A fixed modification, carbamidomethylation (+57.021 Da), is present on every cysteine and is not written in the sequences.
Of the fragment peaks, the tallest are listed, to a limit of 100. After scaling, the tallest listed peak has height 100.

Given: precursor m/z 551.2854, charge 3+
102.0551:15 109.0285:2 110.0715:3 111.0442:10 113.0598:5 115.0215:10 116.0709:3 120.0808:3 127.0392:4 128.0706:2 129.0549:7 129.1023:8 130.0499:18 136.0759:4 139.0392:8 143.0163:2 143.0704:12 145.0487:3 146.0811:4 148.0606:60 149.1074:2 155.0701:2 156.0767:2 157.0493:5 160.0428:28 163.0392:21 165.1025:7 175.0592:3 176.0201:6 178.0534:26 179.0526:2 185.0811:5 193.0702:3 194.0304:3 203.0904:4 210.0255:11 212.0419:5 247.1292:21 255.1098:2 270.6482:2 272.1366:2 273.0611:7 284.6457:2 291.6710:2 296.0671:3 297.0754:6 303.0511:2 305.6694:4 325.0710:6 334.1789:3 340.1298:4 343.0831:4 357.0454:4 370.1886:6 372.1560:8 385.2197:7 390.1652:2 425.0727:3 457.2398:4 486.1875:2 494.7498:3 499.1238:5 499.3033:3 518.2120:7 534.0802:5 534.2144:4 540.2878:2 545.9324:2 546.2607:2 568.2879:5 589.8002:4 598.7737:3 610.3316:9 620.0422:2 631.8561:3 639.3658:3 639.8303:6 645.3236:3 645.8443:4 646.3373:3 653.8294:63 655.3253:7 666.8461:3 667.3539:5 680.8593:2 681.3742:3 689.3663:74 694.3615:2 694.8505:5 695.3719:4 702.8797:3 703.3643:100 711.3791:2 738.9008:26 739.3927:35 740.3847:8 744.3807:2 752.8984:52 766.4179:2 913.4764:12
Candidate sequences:
- DRLPQEPGREQVVE | 99%
Modifications: none
Elemental formula: C69H114N22O25
Intensity explained: 44%
Cleavages seen: 8 of 13
Protein: Golgi membrane protein 1 (GOLM1, Q8NBJ4)
Taxon: Homo sapiens
Precursor neutral mass: 1650.834 Da
Order not fixed by the main ion series: D1-R2, P4-Q5, P7-E10
Annotation:
immonium E 102.0551
y(1)-H2O 130.0499
y(1) 148.0606
y(2) 247.1292
b(2)-NH3 255.1098
b(2) 272.1366
b(5) 2+ 305.6694
b(6) 2+ 370.1886
b(3) 385.2197
y(8) 2+ 457.2398
int. PGREQ 568.2879
b(10) 2+ 589.8002
b(5) 610.3316
b(11) 2+ 653.8294
int. PGREQV 667.3539
b(12)-H2O 2+ 694.3615
b(12)-NH3 2+ 694.8505
b(12) 2+ 703.3643
b(13)-NH3 2+ 744.3807
b(13) 2+ 752.8984
y(8) 913.4764

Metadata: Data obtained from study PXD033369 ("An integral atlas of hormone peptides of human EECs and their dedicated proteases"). Derived from Homo sapiens. Lysates: urea lysis, methanol/chloroform peptide extraction; supernatants acidified. Reduction/alkylation, Oasis HLB SPE. Nano-LC C18 (Poroshell 50 cm), 95 min gradient, Orbitrap Exploris 480 DDA, stepped HCD. Conditions of this sample: genotype: CPE knockout. Note that the peptides were measured with no protease digestion. Spectra were acquired on Orbitrap Exploris 480.